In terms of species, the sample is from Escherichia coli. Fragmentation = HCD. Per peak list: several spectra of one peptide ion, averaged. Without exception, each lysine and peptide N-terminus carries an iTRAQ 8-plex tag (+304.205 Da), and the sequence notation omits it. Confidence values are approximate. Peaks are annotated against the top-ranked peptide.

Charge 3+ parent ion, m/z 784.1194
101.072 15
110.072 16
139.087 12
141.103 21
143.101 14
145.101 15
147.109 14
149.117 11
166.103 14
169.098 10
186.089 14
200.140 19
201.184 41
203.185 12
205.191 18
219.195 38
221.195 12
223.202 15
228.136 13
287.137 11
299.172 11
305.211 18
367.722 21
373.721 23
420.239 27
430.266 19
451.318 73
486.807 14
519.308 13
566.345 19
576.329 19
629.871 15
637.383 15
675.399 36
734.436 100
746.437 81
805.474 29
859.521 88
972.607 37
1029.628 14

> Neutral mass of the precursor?
It comes to 2349.336 Da, via (m/z − 1.00728) × 3.

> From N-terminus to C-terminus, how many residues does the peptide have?
Peptide length = 18 residues.

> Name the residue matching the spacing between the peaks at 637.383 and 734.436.
Taking the difference yields 97.053, in agreement with proline (P), residue mass 97.053.

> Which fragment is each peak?
734.44 is y4; 859.52 is b6; 746.44 is b5; 451.32 is y1; 972.61 is b7; 675.40 is b4; 805.47 is y5; 420.24 is b1; 367.72 is y4²⁺; 141.10 is AP-CO internal; 576.33 is b3; 566.35 is y2; 305.21 is cleaved tag; 101.07 is immonium Q; 637.38 is y3; 186.09 is GQ internal; 1029.63 is b8; 228.14 is GVA internal; 519.31 is b2; 299.17 is IGQ internal; 287.14 is GQT internal; 169.10 is AP internal

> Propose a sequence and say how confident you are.
DVGVAIIGQTSSLAPADK
ID confidence: very high
Competing matches: nothing close

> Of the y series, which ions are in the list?
y1, y2, y3, y4 and y5.

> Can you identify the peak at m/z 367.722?
m/z 367.722 = y4²⁺; the last 4 residues (PADK), charge 2+.

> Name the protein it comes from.
Thymidine phosphorylase (deoA, P07650), residues 148 to 165.